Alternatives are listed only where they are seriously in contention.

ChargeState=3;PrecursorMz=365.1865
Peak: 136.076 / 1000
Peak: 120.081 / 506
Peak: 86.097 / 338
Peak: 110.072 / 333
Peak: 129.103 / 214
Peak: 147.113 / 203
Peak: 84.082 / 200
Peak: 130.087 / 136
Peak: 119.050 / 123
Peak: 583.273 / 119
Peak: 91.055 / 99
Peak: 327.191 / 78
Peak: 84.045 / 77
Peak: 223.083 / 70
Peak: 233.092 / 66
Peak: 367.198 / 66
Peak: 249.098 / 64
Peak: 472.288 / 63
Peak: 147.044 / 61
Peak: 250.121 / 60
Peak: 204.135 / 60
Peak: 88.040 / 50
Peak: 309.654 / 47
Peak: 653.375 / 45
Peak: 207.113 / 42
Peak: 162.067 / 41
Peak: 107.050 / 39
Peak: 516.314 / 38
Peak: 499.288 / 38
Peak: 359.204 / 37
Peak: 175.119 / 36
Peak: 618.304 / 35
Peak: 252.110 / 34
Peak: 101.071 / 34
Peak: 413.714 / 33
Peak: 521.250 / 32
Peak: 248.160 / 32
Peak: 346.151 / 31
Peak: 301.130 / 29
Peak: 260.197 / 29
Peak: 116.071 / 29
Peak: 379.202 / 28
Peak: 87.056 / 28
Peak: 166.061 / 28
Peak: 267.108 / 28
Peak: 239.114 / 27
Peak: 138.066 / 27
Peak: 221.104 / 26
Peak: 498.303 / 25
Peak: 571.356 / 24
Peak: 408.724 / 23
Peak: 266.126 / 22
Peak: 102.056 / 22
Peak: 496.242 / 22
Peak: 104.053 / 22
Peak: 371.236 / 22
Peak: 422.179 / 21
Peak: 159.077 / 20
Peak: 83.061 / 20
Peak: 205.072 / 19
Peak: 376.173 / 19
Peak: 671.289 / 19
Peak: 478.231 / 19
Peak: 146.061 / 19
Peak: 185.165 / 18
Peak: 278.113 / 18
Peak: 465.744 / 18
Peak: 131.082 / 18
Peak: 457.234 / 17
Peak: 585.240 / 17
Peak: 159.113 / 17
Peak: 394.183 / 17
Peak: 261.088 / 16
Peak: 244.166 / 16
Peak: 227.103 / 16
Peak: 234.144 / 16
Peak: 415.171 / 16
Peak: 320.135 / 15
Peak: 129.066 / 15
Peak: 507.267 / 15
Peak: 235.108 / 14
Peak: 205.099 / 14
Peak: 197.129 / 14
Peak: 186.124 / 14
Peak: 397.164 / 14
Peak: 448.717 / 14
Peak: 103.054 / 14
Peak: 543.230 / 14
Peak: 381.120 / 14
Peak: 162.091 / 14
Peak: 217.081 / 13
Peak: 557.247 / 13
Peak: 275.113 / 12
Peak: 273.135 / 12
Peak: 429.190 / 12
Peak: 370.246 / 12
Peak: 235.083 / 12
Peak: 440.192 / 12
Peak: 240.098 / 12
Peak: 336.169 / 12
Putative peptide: YNYHQQIK
Probability: 99%
Close rivals: none
PTMs: none; Chemical formula: C50H72N14O14; Theoretical neutral mass: 1092.5352 Da; Matched intensity: 55%; Bonds covered: 6 of 7; Observed mass: 1092.538 Da; Order not fixed by the main ion series: none
Interpreted peaks: 136.076 Imm-Y, 86.097 Imm-L/I, 110.072 Imm-H, 129.103 y1-H2O, 147.113 y1, 84.082 Imm-K-NH3, 130.087 y1-NH3, 327.191 y5 2+, 84.045 Imm-Q-NH3, 250.121 a2, 653.375 y5, 516.314 y4, 499.288 y4-NH3, 101.071 Imm-Q, 301.130 internal YH, 260.197 y2, 87.056 Imm-N, 498.303 y4-H2O, 408.724 y6 2+, 266.126 internal HQ, 278.113 b2, 465.744 y7 2+, 457.234 y7-NH3 2+, 394.183 internal HQQ, 261.088 b2-NH3, 415.171 internal NYH, 507.267 internal HQQI, 543.230 internal NYHQ, 557.247 internal YHQQ, 273.135 internal YH-CO, 429.190 internal YHQ, 370.246 y3-H2O

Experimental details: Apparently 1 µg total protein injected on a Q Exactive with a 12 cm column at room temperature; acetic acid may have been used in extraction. enzyme=trypsin. The fragmentation method was HCD.